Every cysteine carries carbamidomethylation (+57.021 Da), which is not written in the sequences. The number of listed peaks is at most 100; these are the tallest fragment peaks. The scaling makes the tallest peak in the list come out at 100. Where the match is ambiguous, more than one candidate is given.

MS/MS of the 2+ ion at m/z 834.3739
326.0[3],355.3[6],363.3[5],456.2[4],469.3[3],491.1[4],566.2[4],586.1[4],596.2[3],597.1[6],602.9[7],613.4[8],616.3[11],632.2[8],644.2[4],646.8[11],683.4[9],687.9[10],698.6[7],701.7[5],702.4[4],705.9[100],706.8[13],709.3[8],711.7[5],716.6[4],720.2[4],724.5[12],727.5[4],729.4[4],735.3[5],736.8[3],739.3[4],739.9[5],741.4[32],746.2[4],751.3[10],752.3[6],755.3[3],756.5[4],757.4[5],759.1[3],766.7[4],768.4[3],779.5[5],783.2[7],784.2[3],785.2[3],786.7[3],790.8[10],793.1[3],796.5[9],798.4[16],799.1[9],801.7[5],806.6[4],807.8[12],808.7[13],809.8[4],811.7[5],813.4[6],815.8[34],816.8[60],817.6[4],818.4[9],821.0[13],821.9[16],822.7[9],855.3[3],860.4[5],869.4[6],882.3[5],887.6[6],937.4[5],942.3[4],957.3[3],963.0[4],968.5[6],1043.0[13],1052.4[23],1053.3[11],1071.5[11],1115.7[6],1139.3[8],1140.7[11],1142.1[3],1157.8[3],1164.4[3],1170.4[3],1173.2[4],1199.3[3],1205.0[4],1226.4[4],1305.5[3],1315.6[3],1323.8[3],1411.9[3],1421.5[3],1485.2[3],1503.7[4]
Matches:
#1 DAAPSSSPAASESFDTK | 0.99
Formula: C69H106N18O30 | Explained intensity: 31% | Bonds covered: 7 of 16 | Protein match: 4-hydroxy-3-methylbut-2-enyl diphosphate reductase (KP509_03G069700, A0A8T2V8P8) | Taxon: Ceratopteris richardii | Residues whose order the peaks leave open: D1-A2, P8-A10, S11-E12, S13-F14, D15-K17
What each peak is:
- y3, 363.3
- y7, 813.4
- y10, 1052.4
- y14++, 705.9
- y15++, 741.4
- b4, 355.3
- b7, 616.3
- b10, 855.3
- b12, 1071.5
- b14, 1305.5
- y6-NH3, 709.3
- y7-NH3, 796.5
- y9-H2O, 937.4
- b13-H2O, 1140.7
- b16-H2O, 1503.7
- y10 isotope, 1053.3

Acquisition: The sample was prepared from Ceratopteris richardii. Experimental condition: run type: fraction series; material: frond extract; extract: native extract, size exclusion chromatography. The digest was prepared with trypsin. Acquisition was done on Orbitrap Fusion. Fragment masses are of low resolution, good to about 0.5 m/z.